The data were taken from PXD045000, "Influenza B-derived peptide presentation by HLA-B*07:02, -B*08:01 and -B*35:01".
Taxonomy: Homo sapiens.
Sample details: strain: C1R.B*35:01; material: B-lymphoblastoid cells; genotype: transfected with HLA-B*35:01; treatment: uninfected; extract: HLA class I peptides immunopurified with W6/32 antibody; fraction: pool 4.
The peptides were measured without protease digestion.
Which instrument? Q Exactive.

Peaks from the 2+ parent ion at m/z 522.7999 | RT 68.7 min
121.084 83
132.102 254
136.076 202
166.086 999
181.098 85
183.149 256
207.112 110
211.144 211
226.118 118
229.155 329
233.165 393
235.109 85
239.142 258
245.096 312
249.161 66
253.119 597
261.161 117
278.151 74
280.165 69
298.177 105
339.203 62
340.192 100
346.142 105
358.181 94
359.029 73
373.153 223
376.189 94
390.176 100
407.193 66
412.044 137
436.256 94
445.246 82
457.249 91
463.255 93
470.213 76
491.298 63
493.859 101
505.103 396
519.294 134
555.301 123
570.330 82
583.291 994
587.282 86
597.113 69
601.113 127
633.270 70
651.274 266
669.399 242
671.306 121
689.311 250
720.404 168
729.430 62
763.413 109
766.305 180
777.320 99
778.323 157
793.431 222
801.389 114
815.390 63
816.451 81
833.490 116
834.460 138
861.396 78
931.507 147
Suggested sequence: LPALFLHSF (very high, 99%)
Monoisotopic mass: 1043.5804 Da; Precursor error: +4.6 ppm; Bonds covered: 6 of 8; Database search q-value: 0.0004; Source protein: Leucine-rich repeat serine/threonine-protein kinase 1 (LRRK1, Q38SD2); Observed mass: 1043.585 Da; Residues the ladder does not order: L4-L6
Annotation: 166.086 -> y(1), 183.149 -> a(2), 211.144 -> b(2), 235.109 -> y(2)-H2O, 253.119 -> y(2), 390.176 -> y(3), 457.249 -> y(8)-H2O(2+), 763.413 -> y(6), 816.451 -> y(7)-H2O, 834.460 -> y(7), 931.507 -> y(8)